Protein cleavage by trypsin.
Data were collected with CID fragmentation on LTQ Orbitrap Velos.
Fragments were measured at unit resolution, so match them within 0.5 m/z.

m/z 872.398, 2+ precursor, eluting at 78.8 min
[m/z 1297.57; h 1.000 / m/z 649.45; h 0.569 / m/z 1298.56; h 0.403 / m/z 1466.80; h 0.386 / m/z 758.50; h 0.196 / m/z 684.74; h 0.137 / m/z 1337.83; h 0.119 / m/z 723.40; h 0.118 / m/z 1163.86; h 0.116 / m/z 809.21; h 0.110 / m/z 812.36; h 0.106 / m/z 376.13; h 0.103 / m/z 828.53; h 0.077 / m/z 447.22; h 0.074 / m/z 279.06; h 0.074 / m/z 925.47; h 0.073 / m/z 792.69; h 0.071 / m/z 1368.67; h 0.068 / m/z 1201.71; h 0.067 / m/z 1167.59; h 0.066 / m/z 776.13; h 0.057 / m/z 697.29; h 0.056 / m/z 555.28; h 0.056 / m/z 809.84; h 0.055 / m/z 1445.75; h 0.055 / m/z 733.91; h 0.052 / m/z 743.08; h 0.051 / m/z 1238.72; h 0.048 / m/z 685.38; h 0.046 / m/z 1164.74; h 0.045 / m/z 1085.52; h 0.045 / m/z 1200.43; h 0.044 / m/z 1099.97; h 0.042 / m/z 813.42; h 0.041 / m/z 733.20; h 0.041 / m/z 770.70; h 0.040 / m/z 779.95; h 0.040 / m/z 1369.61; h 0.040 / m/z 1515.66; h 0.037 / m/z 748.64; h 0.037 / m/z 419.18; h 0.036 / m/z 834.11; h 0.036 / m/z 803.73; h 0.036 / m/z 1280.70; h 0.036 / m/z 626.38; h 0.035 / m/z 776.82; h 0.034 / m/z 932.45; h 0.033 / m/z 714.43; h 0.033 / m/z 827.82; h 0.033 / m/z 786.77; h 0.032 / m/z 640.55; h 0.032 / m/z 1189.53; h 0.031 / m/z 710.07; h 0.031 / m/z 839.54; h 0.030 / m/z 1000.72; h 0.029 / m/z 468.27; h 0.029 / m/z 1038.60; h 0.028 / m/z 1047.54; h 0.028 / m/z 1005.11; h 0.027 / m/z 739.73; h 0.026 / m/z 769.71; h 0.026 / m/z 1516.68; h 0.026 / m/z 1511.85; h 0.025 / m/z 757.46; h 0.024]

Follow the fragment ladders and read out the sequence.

The uncharged mass of the precursor at m/z 872.398 (2+) is 1742.781 Da.

Starting from water plus a proton (19.018), the y series reads from the C-terminus:
y 468.27: +449.25 = a gap, left open
y 555.28: +87.01 = S
y 626.38: +71.10 = A
y 697.29: +70.91 = A
y 812.36: +115.07 = D
y 925.47: +113.11 = L/I
y 1085.52: +160.05 = C(+57.02)
y 1200.43: +114.91 = D
y 1297.57: +97.14 = P
y 1368.67: +71.10 = A
y 1515.66: +146.99 = F
Intact peptide (MH+) less the final y ion: 228.13 = a gap, perhaps D + L/I, or E + V, or M + P, or N + N

The b ions, taken from the N-terminus, build up from a proton (1.007):
b 376.13: +375.12 = a gap, left open
b 447.22: +71.09 = A
b 932.45: +485.23 = a gap, left open
b 1047.54: +115.09 = D
b 1189.53: +141.99 = maybe A + A

Putting the steps together: [228.13]FAPDC[Carbamidomethyl]LDAAS[449.25]. This is not a full sequence. Leu and Ile weigh the same, so both are written L.

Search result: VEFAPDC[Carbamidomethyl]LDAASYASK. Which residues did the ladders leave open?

- VE: calculated 228.111, observed 228.13
- YASK: calculated 449.227, observed 449.25
Total: 1742.782 Da calculated, 1742.781 Da from the precursor.

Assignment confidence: near certain, 99%
What each peak is:
* 376.13 = b3
* 419.18 = a4
* 447.22 = b4
* 468.27 = y4
* 555.28 = y5
* 626.38 = y6
* 649.45 = y12++
* 684.74 = y13++
* 697.29 = y7
* 758.50 = y14++
* 812.36 = y8
* 813.42 = y8 isotope
* 925.47 = y9
* 932.45 = b8
* 1047.54 = b9
* 1085.52 = y10
* 1189.53 = b11
* 1200.43 = y11
* 1297.57 = y12
* 1298.56 = y12 isotope
* 1368.67 = y13
* 1369.61 = y13 isotope
* 1515.66 = y14
* 1516.68 = y14 isotope